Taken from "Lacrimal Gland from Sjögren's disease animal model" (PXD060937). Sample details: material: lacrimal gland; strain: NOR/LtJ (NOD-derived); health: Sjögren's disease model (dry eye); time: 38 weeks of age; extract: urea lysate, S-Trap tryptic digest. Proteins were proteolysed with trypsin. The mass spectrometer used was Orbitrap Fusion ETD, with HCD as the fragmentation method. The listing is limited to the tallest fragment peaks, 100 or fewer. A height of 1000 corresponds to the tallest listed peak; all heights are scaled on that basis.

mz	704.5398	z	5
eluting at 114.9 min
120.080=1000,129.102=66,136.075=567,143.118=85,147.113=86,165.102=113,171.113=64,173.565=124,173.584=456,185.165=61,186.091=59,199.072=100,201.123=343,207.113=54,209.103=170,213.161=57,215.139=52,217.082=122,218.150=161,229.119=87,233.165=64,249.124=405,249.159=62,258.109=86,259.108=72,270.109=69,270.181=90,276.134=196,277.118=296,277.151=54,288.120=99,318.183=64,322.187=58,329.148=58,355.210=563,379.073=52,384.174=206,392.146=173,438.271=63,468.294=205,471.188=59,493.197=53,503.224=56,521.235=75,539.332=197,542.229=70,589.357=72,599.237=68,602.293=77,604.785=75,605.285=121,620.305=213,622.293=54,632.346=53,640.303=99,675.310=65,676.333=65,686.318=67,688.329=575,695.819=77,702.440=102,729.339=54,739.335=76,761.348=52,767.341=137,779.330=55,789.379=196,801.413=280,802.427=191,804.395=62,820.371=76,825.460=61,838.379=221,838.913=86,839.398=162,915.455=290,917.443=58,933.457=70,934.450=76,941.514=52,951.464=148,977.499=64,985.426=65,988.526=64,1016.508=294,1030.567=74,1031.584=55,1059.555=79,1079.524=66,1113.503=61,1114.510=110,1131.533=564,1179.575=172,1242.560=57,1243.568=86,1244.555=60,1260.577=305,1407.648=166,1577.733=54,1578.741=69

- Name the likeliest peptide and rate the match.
  FQSSAVM(+15.99)ALQEASEAYLVGLFEDTNLC(+45.99)AIHAK
Confidence in the match: 99%
Also possible: none found

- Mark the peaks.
  y1 at 147.11; y2 at 218.15; y3 at 355.21; y4 at 468.29; y5 at 539.33; y6 at 688.33; y7 at 801.41; y8 at 915.46; y9 at 1016.51; y10 at 1131.53; y11 at 1260.58; y12 at 1407.65; y14²⁺ at 789.38; y15²⁺ at 838.91; b2 at 276.13; b5 at 521.24; b6 at 620.31; b7 at 767.34; b8 at 838.38; b9 at 951.46; b10 at 1079.52; y1-H2O at 129.10; y2-NH3 at 201.12; y10-NH3 at 1114.51; y11-H2O at 1242.56; y12-NH3²⁺ at 695.82; b2-NH3 at 259.11; b5-H2O at 503.22; b6-H2O at 602.29; b8-H2O at 820.37; b9-H2O at 933.46; internal AV-CO at 143.12; internal AV at 171.11; internal LV-CO at 185.17; internal SE-H2O at 199.07; internal HA at 209.10; internal LV at 213.16; internal SE at 217.08; internal FE-CO at 249.12; internal QE at 258.11; internal EAS-H2O at 270.11; internal LVG at 270.18; internal FE at 277.12; internal EAS at 288.12; internal GLF at 318.18; internal AIH at 322.19; internal QEA at 329.15; internal FED at 392.15; internal C(+45.99)AIH at 471.19; internal FEDT at 493.20; imm. F at 120.08; imm. Y at 136.08; y11-H2O M+1 at 1243.57

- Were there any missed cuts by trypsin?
  None present.

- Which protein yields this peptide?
  Histone H3.2 (H3c2, P84228), residues 85 to 116; number of other genes with the same peptide: 2.